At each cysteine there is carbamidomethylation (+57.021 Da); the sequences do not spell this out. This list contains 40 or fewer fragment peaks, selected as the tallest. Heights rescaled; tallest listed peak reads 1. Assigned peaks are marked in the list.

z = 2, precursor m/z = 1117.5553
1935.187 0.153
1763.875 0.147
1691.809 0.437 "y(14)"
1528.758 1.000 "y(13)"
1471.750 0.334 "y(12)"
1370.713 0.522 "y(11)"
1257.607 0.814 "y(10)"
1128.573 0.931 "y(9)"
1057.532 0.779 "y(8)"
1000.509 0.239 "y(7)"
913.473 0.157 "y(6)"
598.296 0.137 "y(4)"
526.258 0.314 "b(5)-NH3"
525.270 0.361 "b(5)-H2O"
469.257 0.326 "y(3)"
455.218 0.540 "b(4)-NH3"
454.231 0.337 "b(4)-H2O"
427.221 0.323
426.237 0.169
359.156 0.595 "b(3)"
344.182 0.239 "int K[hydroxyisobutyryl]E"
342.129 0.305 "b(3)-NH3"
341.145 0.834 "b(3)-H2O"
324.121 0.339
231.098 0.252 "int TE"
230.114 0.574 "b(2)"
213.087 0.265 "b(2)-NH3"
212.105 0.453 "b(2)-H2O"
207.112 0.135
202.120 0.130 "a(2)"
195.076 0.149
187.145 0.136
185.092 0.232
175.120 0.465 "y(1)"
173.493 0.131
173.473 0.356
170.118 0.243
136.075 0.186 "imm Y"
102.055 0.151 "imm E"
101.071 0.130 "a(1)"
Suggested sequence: QTEIAYGTLEAGSTK[hydroxyisobutyryl]EFFR (prob. 0.90)
Chemical formula: C100H152N24O34
Precursor error: +2.6 ppm
Bonds covered: 14 of 18
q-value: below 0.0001
Taxon: Mus musculus
Order taken from the database: Q1-T2, I4-A5, T14-K15

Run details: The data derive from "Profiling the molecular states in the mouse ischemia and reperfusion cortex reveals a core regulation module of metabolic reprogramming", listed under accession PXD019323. The sample was sourced from Mus musculus. The proteins underwent trypsin digestion. Acquired on Q Exactive Plus with HCD.